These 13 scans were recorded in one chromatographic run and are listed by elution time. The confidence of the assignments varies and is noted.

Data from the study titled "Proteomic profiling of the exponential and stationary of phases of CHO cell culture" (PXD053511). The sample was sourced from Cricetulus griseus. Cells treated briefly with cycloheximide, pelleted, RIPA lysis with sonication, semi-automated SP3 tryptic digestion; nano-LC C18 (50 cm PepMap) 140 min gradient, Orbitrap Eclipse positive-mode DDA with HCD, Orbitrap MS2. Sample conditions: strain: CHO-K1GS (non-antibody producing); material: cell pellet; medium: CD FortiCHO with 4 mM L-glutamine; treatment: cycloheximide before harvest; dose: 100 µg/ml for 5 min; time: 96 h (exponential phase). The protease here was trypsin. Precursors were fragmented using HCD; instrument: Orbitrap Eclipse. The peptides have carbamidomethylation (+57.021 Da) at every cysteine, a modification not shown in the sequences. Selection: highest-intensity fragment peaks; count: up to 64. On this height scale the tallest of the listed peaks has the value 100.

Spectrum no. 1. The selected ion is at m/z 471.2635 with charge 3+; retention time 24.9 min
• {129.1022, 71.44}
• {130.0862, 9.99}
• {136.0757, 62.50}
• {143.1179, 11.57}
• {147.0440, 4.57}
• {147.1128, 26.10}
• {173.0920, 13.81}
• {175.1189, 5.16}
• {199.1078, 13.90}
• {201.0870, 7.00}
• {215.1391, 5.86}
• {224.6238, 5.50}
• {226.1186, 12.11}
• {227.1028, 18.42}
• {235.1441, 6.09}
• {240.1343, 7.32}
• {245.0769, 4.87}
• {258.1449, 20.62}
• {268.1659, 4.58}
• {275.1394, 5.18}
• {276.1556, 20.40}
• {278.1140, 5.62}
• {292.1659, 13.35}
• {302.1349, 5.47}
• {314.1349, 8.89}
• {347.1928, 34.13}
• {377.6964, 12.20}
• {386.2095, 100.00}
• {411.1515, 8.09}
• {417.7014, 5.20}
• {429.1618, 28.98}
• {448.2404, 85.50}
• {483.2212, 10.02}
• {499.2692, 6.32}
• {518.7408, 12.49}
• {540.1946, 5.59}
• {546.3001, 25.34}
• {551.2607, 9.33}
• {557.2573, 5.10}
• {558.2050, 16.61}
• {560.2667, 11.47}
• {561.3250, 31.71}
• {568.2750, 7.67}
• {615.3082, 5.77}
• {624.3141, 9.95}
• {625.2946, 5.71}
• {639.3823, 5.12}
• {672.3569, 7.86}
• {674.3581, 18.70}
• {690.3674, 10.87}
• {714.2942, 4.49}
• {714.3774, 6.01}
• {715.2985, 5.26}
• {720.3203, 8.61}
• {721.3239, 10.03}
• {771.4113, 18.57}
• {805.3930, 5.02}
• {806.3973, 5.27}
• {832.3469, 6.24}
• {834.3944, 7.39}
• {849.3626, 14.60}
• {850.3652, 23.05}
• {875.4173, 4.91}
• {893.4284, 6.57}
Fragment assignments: no ion series assigned
Putative peptide: no peptide assigned
Seems to contain ions of: YKPESDELTAEK [z=3] - y1 147.1128, y2 276.1556, b2 292.1659, y3 347.1928, y4 448.2404, y5 561.3250, y6 690.3674, b6 720.3203, y7 805.3930, b7 849.3626

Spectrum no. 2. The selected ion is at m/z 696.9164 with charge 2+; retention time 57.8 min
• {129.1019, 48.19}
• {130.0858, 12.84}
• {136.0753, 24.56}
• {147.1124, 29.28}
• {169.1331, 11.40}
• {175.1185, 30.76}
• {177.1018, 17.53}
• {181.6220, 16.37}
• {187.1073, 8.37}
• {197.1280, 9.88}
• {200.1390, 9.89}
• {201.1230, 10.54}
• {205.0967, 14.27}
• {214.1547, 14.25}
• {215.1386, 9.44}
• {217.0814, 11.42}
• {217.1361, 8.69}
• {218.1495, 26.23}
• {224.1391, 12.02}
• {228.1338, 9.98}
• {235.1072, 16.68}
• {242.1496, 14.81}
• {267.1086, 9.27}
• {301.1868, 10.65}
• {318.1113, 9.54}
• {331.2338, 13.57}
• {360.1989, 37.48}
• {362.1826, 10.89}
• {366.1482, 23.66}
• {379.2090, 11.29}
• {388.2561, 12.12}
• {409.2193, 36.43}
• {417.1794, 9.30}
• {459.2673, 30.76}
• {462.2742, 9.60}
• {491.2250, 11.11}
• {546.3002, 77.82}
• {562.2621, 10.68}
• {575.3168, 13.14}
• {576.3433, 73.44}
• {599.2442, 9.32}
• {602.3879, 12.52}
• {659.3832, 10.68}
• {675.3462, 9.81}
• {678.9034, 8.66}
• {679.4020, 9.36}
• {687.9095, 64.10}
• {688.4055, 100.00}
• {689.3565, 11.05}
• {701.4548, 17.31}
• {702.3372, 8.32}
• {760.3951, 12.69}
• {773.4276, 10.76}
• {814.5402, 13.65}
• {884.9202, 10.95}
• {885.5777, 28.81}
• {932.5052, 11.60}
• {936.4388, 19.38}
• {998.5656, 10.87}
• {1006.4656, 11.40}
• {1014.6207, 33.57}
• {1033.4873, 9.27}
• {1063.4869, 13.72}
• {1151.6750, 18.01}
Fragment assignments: no ion series assigned
Putative peptide: unassigned
Seems to contain ions of: GFVSALPDKLNHECAEGGENLSVGQR [z=4] - y1 175.1185, b2 205.0967, y3 360.1989, y4 459.2673, y5 546.3002, b6 575.3168, y6 659.3832, y7 773.4276

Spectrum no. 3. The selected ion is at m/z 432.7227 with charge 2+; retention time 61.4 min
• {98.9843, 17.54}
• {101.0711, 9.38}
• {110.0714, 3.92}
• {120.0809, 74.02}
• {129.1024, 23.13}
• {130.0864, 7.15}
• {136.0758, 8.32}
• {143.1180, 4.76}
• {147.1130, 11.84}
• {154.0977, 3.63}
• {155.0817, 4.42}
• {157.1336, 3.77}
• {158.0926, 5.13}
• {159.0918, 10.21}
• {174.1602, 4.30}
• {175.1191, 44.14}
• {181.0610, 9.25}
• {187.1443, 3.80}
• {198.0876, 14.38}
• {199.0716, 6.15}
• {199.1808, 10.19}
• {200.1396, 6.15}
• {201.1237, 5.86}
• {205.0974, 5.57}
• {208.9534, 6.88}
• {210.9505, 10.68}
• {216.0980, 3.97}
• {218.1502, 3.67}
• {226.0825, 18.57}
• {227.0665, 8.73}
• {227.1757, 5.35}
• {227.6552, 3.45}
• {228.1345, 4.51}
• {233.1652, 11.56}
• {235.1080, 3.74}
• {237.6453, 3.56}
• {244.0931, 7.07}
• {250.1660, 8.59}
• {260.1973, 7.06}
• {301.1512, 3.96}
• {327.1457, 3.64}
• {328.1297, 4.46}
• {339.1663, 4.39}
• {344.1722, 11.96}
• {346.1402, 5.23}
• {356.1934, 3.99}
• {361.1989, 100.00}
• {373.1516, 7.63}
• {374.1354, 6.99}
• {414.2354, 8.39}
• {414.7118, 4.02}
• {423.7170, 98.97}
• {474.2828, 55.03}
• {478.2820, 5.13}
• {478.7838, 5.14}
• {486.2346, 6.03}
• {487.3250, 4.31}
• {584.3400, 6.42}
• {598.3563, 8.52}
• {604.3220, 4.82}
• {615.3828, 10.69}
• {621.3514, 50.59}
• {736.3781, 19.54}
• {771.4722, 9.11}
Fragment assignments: no ion series assigned
Putative peptide: unidentified
Seems to contain ions of: GKDLIGVQNLLK [z=3] - y1 147.1130, y2 260.1973, b3 301.1512, b4 414.2354, y4 487.3250, b6 584.3400, y5 615.3828, y7 771.4722

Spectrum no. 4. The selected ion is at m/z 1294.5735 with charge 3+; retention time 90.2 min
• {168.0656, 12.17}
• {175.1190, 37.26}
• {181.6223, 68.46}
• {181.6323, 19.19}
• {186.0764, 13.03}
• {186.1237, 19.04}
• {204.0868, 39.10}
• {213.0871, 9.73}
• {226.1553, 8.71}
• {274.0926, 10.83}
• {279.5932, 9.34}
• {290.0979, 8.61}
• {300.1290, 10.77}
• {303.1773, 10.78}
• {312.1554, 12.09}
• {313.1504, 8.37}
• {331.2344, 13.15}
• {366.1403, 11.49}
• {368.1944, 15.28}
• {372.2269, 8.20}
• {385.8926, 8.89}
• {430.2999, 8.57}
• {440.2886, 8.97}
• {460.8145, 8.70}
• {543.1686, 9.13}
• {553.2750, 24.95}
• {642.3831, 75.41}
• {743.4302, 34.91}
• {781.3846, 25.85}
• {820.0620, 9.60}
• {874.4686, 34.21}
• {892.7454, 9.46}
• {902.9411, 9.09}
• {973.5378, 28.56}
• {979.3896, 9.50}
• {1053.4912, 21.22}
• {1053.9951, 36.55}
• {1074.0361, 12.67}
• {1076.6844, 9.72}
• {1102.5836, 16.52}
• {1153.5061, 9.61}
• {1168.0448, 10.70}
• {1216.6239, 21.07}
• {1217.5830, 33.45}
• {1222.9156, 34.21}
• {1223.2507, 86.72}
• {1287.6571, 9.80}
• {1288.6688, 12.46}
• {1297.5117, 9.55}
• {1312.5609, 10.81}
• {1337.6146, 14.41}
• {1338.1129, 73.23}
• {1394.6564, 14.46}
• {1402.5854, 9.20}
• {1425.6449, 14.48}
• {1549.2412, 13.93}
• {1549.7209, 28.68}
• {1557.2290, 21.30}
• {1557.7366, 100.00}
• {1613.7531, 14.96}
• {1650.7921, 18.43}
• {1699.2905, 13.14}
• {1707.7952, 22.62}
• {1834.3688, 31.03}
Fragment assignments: no ion series assigned
Putative peptide: no confident match

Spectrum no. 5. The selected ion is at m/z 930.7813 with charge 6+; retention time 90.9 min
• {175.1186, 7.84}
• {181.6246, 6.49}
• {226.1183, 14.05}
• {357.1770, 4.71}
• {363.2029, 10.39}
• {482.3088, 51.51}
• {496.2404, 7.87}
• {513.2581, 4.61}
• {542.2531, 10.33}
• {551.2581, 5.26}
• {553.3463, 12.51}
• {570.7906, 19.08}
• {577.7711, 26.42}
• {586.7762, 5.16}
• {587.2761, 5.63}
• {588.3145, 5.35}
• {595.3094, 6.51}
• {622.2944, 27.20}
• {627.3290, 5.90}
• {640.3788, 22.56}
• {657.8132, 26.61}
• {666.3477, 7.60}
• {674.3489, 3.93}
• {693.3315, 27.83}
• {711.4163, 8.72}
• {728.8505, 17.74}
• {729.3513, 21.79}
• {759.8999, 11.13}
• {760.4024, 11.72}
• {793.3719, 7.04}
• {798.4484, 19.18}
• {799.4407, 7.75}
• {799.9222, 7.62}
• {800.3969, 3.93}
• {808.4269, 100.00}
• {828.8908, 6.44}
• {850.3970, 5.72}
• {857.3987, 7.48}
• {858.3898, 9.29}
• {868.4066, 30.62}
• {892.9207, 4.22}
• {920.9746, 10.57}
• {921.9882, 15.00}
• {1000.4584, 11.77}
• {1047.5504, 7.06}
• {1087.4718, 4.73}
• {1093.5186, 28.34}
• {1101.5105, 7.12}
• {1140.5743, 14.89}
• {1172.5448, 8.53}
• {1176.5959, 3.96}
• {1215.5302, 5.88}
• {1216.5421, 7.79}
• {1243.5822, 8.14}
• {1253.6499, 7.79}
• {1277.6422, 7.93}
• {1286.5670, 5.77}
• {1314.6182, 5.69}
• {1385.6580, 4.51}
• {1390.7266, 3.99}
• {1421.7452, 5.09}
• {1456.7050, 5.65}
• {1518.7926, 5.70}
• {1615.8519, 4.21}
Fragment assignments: no ion series assigned
Putative peptide: unknown

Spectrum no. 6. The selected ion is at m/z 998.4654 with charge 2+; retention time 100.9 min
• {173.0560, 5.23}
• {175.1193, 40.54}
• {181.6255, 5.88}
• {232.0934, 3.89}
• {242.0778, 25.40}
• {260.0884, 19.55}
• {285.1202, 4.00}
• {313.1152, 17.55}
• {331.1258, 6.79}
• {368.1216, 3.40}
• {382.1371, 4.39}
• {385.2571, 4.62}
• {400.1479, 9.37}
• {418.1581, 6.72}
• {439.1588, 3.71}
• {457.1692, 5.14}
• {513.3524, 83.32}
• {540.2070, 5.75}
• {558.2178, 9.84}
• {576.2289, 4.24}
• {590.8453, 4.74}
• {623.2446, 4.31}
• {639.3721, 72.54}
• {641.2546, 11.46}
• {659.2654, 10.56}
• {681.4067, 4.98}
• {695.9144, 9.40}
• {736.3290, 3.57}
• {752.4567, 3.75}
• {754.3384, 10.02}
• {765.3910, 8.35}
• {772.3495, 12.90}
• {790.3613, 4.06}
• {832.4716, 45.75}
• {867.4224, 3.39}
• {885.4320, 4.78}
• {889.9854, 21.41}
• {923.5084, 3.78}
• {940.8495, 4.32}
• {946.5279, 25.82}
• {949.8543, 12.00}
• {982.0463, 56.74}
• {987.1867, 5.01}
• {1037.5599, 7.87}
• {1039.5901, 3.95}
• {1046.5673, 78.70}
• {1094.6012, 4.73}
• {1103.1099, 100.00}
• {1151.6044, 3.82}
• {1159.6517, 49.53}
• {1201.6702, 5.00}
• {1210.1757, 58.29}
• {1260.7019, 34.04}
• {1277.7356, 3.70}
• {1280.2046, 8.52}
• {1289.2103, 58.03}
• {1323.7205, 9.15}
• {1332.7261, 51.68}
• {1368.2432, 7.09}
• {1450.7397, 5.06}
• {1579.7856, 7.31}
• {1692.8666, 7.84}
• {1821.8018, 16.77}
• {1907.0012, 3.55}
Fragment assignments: no ion series assigned
Putative peptide: no reliable match
Seems to contain ions of: DGSASGTTLLEALDCILPPTRPTDKPLR [z=3] - b2 173.0560, y1 175.1193, b3 260.0884, b4 331.1258, y3 385.2571, b5 418.1581, y4 513.3524, b7 576.2289, b9 790.3613, y11 1277.7356

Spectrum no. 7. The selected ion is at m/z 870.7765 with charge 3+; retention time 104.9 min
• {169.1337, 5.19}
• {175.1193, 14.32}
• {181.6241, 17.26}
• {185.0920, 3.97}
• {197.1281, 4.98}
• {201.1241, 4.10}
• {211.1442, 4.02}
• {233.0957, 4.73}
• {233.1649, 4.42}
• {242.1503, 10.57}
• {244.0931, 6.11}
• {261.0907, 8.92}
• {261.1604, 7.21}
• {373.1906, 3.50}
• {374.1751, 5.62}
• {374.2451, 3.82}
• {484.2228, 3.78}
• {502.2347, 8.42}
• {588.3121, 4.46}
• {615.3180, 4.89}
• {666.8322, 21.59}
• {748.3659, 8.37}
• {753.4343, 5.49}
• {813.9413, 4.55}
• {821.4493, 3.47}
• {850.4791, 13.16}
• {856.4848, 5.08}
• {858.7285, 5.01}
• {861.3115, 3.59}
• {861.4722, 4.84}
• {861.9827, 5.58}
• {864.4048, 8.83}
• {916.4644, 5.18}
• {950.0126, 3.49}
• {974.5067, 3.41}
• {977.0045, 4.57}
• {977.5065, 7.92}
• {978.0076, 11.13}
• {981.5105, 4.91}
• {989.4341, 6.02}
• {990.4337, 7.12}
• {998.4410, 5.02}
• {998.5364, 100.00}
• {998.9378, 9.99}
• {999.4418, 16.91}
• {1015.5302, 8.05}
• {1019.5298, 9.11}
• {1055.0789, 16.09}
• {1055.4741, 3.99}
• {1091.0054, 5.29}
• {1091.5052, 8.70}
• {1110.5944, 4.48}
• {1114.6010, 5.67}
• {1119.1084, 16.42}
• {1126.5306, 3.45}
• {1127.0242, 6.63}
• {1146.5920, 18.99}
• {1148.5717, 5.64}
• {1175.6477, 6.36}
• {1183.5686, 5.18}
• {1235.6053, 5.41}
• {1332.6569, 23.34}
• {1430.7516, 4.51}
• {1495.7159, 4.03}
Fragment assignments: no ion series assigned
Putative peptide: no peptide assigned
Seems to contain ions of: IFLIDCPGVVYPSEDSETDIVLK [z=3] - b2 261.1604, b3 374.2451, b8 916.4644, b9 1015.5302, y9 1019.5298, b10 1114.6010, y10 1148.5717, y11 1235.6053, y12 1332.6569, y13 1495.7159

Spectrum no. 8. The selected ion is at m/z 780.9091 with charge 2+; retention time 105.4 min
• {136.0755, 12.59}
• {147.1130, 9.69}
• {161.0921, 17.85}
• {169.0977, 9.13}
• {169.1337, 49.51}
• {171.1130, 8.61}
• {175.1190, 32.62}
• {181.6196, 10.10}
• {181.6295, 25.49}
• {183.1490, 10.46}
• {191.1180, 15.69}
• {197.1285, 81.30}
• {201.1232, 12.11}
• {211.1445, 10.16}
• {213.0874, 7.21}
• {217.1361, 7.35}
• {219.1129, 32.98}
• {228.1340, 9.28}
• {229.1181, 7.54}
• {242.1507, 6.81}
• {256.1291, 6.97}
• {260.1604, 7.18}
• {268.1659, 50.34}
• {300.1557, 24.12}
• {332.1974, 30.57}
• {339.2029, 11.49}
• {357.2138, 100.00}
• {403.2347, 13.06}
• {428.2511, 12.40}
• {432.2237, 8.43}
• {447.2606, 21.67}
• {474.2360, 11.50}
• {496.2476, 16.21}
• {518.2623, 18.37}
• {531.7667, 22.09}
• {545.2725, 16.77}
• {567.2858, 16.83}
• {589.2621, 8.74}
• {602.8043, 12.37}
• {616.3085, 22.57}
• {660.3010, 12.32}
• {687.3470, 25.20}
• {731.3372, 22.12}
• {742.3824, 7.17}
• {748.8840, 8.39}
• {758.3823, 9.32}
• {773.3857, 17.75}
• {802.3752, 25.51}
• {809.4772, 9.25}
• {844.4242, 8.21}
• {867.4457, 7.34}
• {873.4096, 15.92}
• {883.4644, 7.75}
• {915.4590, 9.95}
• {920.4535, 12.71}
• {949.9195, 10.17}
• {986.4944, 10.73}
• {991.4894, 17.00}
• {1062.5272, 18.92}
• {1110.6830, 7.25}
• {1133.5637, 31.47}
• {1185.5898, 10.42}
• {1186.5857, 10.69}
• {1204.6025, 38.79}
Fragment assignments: no ion series assigned
Putative peptide: no confident match

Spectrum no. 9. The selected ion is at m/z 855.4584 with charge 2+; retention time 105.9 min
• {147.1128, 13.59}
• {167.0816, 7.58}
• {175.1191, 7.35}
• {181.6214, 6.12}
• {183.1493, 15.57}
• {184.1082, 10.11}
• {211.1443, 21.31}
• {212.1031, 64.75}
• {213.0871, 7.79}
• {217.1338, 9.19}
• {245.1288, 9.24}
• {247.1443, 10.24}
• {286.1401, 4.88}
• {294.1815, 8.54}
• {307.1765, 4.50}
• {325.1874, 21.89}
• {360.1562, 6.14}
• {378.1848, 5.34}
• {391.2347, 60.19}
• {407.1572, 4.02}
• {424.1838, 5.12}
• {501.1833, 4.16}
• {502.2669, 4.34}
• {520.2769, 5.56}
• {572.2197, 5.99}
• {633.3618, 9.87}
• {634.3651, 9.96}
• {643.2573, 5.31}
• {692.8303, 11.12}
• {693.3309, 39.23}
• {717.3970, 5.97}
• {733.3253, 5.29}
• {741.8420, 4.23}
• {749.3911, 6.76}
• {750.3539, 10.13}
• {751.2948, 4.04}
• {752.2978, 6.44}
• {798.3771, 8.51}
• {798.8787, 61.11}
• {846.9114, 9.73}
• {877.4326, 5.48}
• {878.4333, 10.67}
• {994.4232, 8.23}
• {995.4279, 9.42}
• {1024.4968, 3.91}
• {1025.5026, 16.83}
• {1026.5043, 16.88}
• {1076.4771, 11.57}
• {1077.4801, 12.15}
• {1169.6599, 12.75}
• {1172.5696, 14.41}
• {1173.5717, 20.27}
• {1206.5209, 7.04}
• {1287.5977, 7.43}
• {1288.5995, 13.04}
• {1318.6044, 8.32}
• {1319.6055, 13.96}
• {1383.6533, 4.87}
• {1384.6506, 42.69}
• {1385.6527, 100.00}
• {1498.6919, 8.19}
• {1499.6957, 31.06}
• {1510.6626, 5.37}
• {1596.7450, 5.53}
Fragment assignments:
y1 147.1128
b2 247.1443
b3 378.1848
y6 717.3970
y10 1169.6599
Putative peptide: VFMYPELLPICSLK
Confidence in the match: 0.45
Another precursor seems to contribute: IPNPDFFEDLEPFK [z=2] - b2 211.1443, y2 294.1815, b3 325.1874, y3 391.2347, y4 520.2769, y5 633.3618, y7 877.4326, y8 1024.4968, y11 1383.6533

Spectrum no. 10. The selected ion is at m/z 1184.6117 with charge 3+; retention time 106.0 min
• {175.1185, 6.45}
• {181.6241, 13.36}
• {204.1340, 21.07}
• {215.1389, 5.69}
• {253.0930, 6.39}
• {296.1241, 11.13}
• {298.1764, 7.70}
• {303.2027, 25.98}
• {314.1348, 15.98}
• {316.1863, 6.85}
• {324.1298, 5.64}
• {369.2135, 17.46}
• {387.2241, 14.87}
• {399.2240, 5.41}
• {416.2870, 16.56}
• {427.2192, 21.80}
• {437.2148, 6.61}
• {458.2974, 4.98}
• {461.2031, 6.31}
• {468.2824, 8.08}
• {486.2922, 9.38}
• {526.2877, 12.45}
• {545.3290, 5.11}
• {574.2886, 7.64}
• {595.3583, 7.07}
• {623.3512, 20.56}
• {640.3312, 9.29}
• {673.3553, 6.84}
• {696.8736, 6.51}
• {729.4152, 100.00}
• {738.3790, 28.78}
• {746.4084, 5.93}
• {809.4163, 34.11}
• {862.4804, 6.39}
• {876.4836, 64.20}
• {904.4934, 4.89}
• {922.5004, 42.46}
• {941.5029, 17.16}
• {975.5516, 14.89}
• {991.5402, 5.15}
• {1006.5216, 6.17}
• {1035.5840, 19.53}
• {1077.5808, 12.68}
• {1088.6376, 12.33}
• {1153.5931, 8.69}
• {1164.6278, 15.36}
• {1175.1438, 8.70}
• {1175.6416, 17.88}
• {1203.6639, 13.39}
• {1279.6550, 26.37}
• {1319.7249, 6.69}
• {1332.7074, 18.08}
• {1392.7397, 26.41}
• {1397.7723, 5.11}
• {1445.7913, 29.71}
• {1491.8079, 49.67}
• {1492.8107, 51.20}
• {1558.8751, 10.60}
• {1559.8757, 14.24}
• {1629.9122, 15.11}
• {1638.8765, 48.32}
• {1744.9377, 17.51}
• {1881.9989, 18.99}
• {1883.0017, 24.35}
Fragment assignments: no ion series assigned
Putative peptide: no confident match

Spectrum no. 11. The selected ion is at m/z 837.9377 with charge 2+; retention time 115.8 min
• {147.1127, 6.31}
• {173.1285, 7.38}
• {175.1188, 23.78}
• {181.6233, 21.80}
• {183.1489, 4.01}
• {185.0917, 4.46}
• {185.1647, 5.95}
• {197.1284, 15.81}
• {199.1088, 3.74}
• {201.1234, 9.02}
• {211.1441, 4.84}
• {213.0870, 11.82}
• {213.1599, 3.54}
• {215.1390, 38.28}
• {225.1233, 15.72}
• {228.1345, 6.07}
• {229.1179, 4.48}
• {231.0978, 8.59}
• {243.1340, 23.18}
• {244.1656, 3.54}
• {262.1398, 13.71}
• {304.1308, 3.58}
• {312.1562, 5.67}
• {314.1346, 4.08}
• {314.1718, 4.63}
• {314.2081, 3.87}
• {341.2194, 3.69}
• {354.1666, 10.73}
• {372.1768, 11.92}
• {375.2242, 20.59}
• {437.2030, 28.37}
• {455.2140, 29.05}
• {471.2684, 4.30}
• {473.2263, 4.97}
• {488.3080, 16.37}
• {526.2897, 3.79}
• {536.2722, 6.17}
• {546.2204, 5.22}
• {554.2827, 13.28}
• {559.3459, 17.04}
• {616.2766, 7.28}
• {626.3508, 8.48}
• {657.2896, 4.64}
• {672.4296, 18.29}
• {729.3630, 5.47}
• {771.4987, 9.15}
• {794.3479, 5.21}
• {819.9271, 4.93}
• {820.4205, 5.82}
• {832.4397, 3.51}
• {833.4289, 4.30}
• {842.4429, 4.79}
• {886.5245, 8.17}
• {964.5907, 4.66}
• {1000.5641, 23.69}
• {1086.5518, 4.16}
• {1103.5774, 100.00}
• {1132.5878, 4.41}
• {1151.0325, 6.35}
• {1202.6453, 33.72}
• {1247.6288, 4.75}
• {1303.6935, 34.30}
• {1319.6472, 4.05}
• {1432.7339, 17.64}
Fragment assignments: no ion series assigned
Putative peptide: no peptide assigned

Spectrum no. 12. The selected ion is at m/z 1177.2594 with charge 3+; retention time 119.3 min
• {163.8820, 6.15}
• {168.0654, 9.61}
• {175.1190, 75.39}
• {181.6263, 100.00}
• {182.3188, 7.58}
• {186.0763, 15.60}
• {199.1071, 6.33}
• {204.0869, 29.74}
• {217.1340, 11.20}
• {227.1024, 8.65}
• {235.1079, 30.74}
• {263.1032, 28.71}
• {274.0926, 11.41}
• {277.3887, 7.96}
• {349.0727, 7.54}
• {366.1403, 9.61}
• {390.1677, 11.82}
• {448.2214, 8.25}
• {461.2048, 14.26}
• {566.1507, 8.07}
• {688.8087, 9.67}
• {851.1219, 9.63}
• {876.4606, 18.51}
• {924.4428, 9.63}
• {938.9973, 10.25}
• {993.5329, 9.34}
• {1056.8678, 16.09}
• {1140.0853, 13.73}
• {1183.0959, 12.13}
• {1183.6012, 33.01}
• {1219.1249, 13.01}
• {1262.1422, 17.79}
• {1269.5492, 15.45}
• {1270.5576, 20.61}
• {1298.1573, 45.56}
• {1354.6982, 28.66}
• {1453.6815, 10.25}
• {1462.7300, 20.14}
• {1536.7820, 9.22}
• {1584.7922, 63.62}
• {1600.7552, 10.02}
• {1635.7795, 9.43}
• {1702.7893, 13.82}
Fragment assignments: no ion series assigned
Putative peptide: no peptide assigned

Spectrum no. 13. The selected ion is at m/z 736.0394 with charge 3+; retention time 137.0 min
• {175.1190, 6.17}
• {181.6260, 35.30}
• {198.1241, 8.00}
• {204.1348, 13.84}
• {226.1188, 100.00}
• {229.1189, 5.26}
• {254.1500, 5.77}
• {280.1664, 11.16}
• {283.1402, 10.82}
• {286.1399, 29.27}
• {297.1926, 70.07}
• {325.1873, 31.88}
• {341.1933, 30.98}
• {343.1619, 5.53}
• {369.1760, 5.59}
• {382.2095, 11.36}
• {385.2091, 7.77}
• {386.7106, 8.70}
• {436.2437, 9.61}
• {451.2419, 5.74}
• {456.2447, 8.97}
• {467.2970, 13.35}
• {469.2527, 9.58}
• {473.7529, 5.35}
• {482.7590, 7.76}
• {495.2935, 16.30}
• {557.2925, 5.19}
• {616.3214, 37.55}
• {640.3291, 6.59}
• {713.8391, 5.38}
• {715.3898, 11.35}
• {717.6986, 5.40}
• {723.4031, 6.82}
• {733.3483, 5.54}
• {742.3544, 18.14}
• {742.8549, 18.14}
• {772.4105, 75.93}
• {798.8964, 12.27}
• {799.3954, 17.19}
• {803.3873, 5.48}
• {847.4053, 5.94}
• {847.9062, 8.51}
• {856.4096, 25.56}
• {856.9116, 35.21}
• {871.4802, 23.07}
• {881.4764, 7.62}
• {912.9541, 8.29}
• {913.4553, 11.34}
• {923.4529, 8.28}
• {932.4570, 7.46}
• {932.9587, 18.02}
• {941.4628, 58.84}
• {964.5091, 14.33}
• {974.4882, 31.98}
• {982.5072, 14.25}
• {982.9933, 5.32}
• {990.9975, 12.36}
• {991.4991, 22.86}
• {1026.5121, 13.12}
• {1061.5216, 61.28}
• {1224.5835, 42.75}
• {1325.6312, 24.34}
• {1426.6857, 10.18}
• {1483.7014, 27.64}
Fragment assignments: no ion series assigned
Putative peptide: unidentified